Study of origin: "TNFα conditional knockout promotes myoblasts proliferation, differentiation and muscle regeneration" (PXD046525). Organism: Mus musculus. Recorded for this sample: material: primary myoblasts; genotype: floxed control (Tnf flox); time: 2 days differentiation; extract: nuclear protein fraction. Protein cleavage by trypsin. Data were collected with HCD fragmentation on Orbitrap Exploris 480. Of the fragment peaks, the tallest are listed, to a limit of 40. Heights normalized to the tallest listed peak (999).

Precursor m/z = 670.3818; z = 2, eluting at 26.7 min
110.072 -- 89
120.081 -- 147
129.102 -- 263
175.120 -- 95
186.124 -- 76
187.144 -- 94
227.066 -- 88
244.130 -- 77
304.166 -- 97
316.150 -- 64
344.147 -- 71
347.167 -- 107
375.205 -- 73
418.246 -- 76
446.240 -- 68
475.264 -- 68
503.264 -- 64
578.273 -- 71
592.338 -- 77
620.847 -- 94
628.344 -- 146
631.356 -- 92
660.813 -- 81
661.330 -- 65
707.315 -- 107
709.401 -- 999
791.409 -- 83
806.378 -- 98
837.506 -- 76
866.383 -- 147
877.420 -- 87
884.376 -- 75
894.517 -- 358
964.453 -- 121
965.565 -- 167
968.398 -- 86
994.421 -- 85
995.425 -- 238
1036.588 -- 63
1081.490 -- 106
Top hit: VGFAAGKPPVSGPR (0.99)
Molecular formula: C61H98N18O16; Calculated mass: 1338.7408 Da; Mass error: +6.1 ppm; Share of listed intensity explained: 59%; Bond coverage: 8 of 13; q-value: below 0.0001; Species: Mus musculus; Order not fixed by the main ion series: P8-P13
Identified fragments:
110.072 -- 89 unknown
120.081 -- 147 imm(F)
129.102 -- 263 a2
175.120 -- 95 y1
186.124 -- 76 int. GK
187.144 -- 94 unknown
227.066 -- 88 unknown
244.130 -- 77 int. VSG
304.166 -- 97 b3
316.150 -- 64 unknown
344.147 -- 71 unknown
347.167 -- 107 unknown
375.205 -- 73 b4
418.246 -- 76 a5
446.240 -- 68 b5
475.264 -- 68 a6
503.264 -- 64 b6
578.273 -- 71 unknown
592.338 -- 77 y12^2
620.847 -- 94 y13^2
628.344 -- 146 unknown
631.356 -- 92 b7
660.813 -- 81 unknown
661.330 -- 65 unknown
707.315 -- 107 unknown
709.401 -- 999 y7
791.409 -- 83 unknown
806.378 -- 98 unknown
837.506 -- 76 y8
866.383 -- 147 unknown
877.420 -- 87 unknown
884.376 -- 75 unknown
894.517 -- 358 y9
964.453 -- 121 unknown
965.565 -- 167 y10
968.398 -- 86 unknown
994.421 -- 85 unknown
995.425 -- 238 unknown
1036.588 -- 63 y11
1081.490 -- 106 unknown